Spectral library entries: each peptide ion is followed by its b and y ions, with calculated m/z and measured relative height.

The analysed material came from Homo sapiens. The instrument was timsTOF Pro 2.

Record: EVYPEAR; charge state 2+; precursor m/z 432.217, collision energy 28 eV
229.118: 55 <b2>
246.156: 26 <y2>
375.199: 48 <y3>
472.251: 100 <y4>
618.277: 77 <b5>
635.315: 70 <y5>
734.383: 46 <y6>

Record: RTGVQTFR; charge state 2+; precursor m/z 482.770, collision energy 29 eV
322.187: 48 <y2>
423.235: 54 <y3>
542.305: 59 <b5>
551.294: 68 <y4>
643.352: 62 <b6>
707.383: 68 <y6>
790.421: 100 <b7>
808.431: 66 <y7>

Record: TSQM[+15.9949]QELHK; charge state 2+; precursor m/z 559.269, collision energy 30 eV
526.298: 57 <y4>
654.357: 55 <y5>
801.392: 55 <y6>
929.451: 100 <y7>
971.425: 61 <b8>

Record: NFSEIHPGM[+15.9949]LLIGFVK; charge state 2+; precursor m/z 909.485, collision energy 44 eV
393.250: 91 <y3>
450.271: 61 <y4>
478.193: 63 <b4>
591.277: 74 <b5>
728.336: 100 <b6>
825.389: 42 <b7>
882.410: 56 <b8>
1029.446: 51 <b9>
1090.633: 47 <y10>
1255.614: 30 <b11>

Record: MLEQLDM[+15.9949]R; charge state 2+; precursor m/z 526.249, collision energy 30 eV
245.132: 33 <b2>
322.154: 39 <y2>
374.174: 100 <b3>
437.181: 40 <y3>
502.233: 75 <b4>
550.265: 39 <y4>
615.317: 60 <b5>
678.324: 46 <y5>
807.367: 57 <y6>
920.451: 38 <y7>

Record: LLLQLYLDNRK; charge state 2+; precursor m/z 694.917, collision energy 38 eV
340.259: 100 <b3>
417.257: 56 <y3>
468.318: 69 <b4>
532.284: 75 <y4>
645.368: 86 <y5>
808.431: 71 <y6>
921.515: 31 <y7>
1049.574: 52 <y8>